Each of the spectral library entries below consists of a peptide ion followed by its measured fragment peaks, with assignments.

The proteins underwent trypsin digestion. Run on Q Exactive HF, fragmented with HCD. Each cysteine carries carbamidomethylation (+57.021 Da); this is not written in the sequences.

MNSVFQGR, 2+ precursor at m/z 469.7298
120.080 | 27.3 "imm. F" / 129.102 | 47.3 / 130.086 | 28.7 / 136.076 | 95.1 / 147.113 | 53.5 / 159.113 | 11.0
175.119 | 19.7 "y1" / 181.097 | 10.1 / 187.144 | 21.9 / 201.069 | 21.8 / 215.139 | 14.2 / 216.097 | 13.3
223.154 | 11.5 / 229.064 | 17.4 "b2-NH3" / 232.140 | 16.9 "y2" / 242.150 | 9.9 / 244.093 | 9.0 / 244.166 | 64.8
246.091 | 28.3 "b2" / 249.159 | 35.1 / 251.149 | 10.1 / 253.166 | 31.6 / 256.130 | 14.1 / 256.164 | 10.2
258.146 | 13.9 / 260.195 | 12.3 / 270.191 | 12.2 / 274.140 | 11.2 / 275.172 | 8.4 / 276.133 | 12.4
284.126 | 12.6 / 315.113 | 23.5 "b3-H2O" / 326.145 | 11.8 / 332.197 | 9.8 / 343.172 | 11.1 "y3-NH3" / 347.106 | 8.7
360.199 | 17.0 "y3" / 369.159 | 18.5 / 379.708 | 11.6 / 387.171 | 13.9 / 388.259 | 15.9 / 428.234 | 15.3
461.238 | 16.0 / 490.244 | 12.7 "y4-NH3" / 507.267 | 100.0 "y4" / 525.314 | 28.0 / 535.301 | 9.0 / 553.309 | 83.7
560.304 | 12.8 / 561.329 | 13.4 / 595.253 | 18.0 / 606.335 | 41.4 "y5" / 661.384 | 29.5 / 671.339 | 16.2
677.291 | 9.3 / 693.368 | 90.2 "y6" / 724.390 | 29.3 / 740.394 | 14.0 / 758.405 | 16.6 / 790.386 | 17.6 "y7-NH3"
802.438 | 11.5 / 807.412 | 65.6 "y7" / 825.432 | 36.0 / 826.448 | 9.9
Match confidence: 99%

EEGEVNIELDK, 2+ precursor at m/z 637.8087
129.065 | 17.2 / 129.102 | 20.3 "y1-H2O" / 147.112 | 27.5 "y1" / 157.094 | 11.1 / 169.097 | 11.0 / 170.045 | 10.7
185.165 | 19.6 / 187.071 | 100.0 "EG internal" / 195.076 | 22.3 / 200.139 | 13.3 "NI-CO internal" / 213.087 | 12.4 / 214.119 | 15.0 "VN internal"
228.134 | 23.3 "NI internal" / 229.118 | 12.3 "EV internal" / 231.098 | 34.5 "a2" / 239.911 | 10.2 / 241.082 | 55.6 "b2-H2O" / 243.134 | 14.4 "IE internal"
245.251 | 9.5 / 259.094 | 12.1 "b2" / 262.140 | 38.7 "y2" / 298.104 | 24.0 "b3-H2O" / 327.204 | 13.7 "VNI internal" / 357.178 | 19.5 "NIE internal"
375.224 | 38.8 "y3" / 427.147 | 24.9 "b4-H2O" / 486.257 | 21.6 "y4-H2O" / 489.685 | 13.6 / 504.267 | 47.7 "y4" / 574.238 | 12.6
617.353 | 38.3 "y5" / 731.395 | 95.5 "y6" / 830.458 | 55.5 "y7" / 959.504 | 14.7 "y8" / 1016.526 | 45.5 "y9" / 1060.519 | 15.9
Match confidence: 99%

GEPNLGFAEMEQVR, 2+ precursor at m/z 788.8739
120.081 | 4.5 "imm. F" / 124.934 | 3.8 / 128.258 | 3.8 / 133.433 | 4.5 / 184.108 | 9.2 "PN-CO internal" / 198.847 | 4.5
212.103 | 56.8 "PN internal" / 225.124 | 5.3 / 229.129 | 7.7 / 243.132 | 4.5 / 325.188 | 15.1 "PNL internal" / 337.186 | 5.3
365.182 | 8.0 / 382.209 | 5.9 "PNLG internal" / 402.245 | 6.0 "y3" / 531.286 | 9.1 "y4" / 620.343 | 12.5 / 662.326 | 23.8 "y5"
687.841 | 6.0 / 695.844 | 12.7 "y12++" / 751.139 | 5.2 / 791.373 | 18.9 "y6" / 862.410 | 35.0 "y7" / 1009.476 | 28.0 "y8"
1010.464 | 8.6 / 1066.500 | 100.0 "y9" / 1179.580 | 28.9 "y10" / 1293.615 | 10.5 "y11" / 1309.311 | 5.1
Match confidence: 99%

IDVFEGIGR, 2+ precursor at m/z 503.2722
120.080 | 13.6 "imm. F" / 126.059 | 3.1 / 129.101 | 3.3 / 136.075 | 3.9 / 136.148 | 3.1 / 149.044 | 11.5
167.045 | 4.2 / 167.056 | 40.5 / 175.118 | 7.7 "y1" / 176.391 | 3.4 / 183.113 | 8.2 / 187.108 | 3.3
201.123 | 22.1 "a2" / 219.149 | 8.8 / 221.086 | 3.8 / 229.118 | 38.2 "b2" / 232.140 | 6.2 "y2" / 239.094 | 14.7
277.118 | 6.9 "FE internal" / 282.183 | 4.0 / 299.062 | 100.0 / 328.189 | 6.5 "b3" / 334.138 | 5.7 "FEG internal" / 344.976 | 29.4
359.028 | 17.3 / 402.246 | 41.7 "y4" / 415.037 | 25.9 / 513.275 | 5.7 "y5-H2O" / 531.286 | 36.7 "y5" / 640.451 | 4.0
678.355 | 68.9 "y6" / 777.425 | 49.3 "y7" / 892.452 | 46.6 "y8"
Match confidence: 99%

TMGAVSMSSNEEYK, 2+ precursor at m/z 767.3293
133.505 | 8.8 / 138.958 | 8.1 / 157.097 | 52.1 / 198.267 | 8.5 / 205.101 | 57.1 "a2" / 233.095 | 29.0 "b2"
242.412 | 9.5 / 290.116 | 50.8 "b3" / 290.149 | 8.9 / 310.176 | 18.3 "y2" / 333.159 | 15.7 "a4" / 361.154 | 31.6 "b4"
439.223 | 13.6 "y3" / 497.952 | 8.8 / 551.598 | 9.8 / 568.267 | 11.3 "y4" / 769.335 | 16.6 "y6" / 856.375 | 34.9 "y7"
857.389 | 13.6 / 872.644 | 10.4 / 987.412 | 33.3 "y8" / 1074.441 | 100.0 "y9" / 1173.504 | 35.2 "y10" / 1301.574 | 52.3 "y12"
Match confidence: 99%